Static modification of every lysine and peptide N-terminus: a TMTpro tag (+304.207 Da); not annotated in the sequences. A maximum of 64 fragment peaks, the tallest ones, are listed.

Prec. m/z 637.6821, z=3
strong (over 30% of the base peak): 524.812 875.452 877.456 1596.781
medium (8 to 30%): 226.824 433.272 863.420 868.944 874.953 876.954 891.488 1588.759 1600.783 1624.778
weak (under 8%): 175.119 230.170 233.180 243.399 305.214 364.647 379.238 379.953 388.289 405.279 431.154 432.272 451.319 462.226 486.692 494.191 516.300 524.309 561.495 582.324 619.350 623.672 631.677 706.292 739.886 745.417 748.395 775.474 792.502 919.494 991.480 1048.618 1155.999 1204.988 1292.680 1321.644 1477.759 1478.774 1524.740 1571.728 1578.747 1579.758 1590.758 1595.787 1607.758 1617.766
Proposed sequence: QWEDQQGQKR
Estimated probability: 99%
Elemental formula: C70[13C]14H133N21[15N]4O25
Calculated mass: 1910.0256 Da
Mass error: -0.6 ppm
Cleavages seen: 7 of 9
Protein match: Single-stranded DNA-binding protein (ssb, Q6MMP4)
Location: 84-93
Precursor neutral mass: 1910.024 Da
Order not shown by the fragments: G7-K9
Assigned peaks:
mz,ion
524.812,y6++
863.420,b4
433.272,b1
739.886,y9++
748.395,b3
175.119,y1
1478.774,y9
582.324,y7++
1048.618,y6
1292.680,y8
619.350,b2
775.474,y4-NH3
405.279,a1
305.214,intact tag
516.300,y6-NH3++
991.480,b5
792.502,y4
631.677,precursor-H2O+++
431.154,int. WED

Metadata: The analysed material came from Bdellovibrio bacteriovorus HD100. The sample: strain: HD100 and K-12 MG1655; material: cell pellet; genotype: wild type; medium: Ca/HEPES buffer. Proteolysis: trypsin. Acquired on Orbitrap Fusion Lumos.